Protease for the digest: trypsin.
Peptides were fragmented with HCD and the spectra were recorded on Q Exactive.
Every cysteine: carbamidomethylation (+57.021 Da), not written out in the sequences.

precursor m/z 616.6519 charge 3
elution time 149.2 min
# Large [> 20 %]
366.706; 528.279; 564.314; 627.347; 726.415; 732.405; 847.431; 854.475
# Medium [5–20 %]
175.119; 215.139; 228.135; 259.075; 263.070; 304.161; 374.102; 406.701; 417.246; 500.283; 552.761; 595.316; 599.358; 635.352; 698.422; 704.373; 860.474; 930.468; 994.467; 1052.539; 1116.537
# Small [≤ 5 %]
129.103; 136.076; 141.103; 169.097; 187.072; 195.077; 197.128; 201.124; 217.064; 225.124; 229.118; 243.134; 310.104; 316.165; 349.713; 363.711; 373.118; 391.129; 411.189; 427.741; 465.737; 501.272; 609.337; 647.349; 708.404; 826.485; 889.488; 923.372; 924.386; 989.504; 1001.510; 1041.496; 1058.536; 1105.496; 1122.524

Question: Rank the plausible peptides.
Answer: ERLQ[+0.9840]VVQM[+15.9949]DPAFLER - fairly confident

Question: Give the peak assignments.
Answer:
- internal PA-CO, 141.103
- internal PA, 169.097
- y1+, 175.119
- internal Q[+0.9840]V-CO, 201.124
- internal LQ[+0.9840]-CO, 215.139
- internal VQ, 228.135
- internal Q[+0.9840]V, 229.118
- internal LQ[+0.9840], 243.134
- internal M[+15.9949]D, 263.070
- y2+, 304.161
- internal PAF, 316.165
- b6++, 363.711
- y6++, 366.706
- internal QM[+15.9949]D, 391.129
- y3+, 417.246
- b7++, 427.741
- a4+, 500.283
- b4+, 528.279
- y9-H2O++, 552.761
- y4+, 564.314
- parent-CH4SO+++, 595.316
- b5-H2O+, 609.337
- b5+, 627.347
- y5+, 635.352
- a6+, 698.422
- b6-H2O+, 708.404
- b6+, 726.415
- y6+, 732.405
- y7+, 847.431
- b7+, 854.475
- y8-CH4SO+, 930.468
- y8+, 994.467
- b8+, 1001.510
- b9-CH4SO+, 1052.539
- y9-NH3+, 1105.496
- b9+, 1116.537
- y9+, 1122.524

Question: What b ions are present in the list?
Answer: b4, b5, b6, b7, b8 and b9.

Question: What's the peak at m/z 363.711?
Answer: The identity of the m/z 363.711 peak is b6++: the first 6 residues (ERLQVV), charge 2+.